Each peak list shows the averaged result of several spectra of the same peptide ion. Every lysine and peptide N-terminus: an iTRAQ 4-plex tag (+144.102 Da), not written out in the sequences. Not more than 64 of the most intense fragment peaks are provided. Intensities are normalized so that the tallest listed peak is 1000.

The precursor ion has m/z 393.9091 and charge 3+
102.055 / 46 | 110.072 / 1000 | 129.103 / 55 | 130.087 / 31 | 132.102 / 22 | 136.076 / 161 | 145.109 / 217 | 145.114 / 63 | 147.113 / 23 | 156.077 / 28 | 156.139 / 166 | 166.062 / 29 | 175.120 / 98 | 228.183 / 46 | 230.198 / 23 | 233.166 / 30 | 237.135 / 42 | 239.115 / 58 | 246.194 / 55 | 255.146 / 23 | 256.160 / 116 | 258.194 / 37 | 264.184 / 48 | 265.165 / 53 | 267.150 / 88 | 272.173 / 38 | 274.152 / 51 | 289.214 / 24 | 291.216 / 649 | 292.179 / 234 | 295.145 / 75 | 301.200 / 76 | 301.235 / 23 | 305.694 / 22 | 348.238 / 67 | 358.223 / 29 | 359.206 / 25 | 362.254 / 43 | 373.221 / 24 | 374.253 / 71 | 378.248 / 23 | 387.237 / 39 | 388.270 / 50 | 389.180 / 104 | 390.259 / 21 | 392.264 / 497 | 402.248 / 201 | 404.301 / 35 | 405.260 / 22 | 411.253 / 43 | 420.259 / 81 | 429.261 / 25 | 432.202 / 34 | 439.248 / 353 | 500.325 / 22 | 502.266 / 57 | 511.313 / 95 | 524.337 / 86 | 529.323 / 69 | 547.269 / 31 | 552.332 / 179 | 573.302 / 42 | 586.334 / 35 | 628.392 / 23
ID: FFIVHTK
Confidence: 0.99
Modifications: only the fixed ones; Intensity explained: 62%
Peak identities: 110.072: imm H | 145.109: intact tag | 237.135: internal-VH | 239.115: internal-HT | 256.160: y3-H2O^2+ | 264.184: a1 | 265.165: y3^2+ | 291.216: y1 | 292.179: b1 | 305.694: y4-H2O^2+ | 374.253: y2-H2O | 392.264: y2 | 411.253: a2 | 439.248: b2 | 511.313: y3-H2O | 524.337: a3 | 529.323: y3 | 552.332: b3 | 628.392: y4

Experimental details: This one is from Plasmodium falciparum. Acquired with HCD fragmentation.